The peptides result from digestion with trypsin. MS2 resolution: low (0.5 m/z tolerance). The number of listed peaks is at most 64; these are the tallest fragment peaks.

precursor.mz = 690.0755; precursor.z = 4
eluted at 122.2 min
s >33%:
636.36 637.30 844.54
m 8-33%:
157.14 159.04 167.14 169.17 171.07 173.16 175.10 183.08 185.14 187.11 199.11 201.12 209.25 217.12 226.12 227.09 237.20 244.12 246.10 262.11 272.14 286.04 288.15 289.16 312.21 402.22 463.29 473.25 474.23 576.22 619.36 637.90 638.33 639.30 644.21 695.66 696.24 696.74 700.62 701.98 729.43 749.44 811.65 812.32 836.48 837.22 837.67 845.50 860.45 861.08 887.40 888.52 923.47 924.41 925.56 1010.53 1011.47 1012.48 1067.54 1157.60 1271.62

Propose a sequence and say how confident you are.
1. TC(cam)SASDIHIDNGFLSESSSIYALNR (prob. 0.99)

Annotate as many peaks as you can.
  636.36 y5
  637.30 y5 M+1
  473.25 y4
  749.44 y6
  262.11 b2
  1010.53 y9
  175.10 y1
  923.47 y8
  402.22 y3
  836.48 y7
  157.14 y1-H2O
  924.41 y8 M+1
  237.20 y4++
  244.12 b2-H2O
  272.14 y2-NH3
  619.36 y5-NH3
  1011.47 y9 M+1
  1271.62 b12
  289.16 y2
  887.40 y16++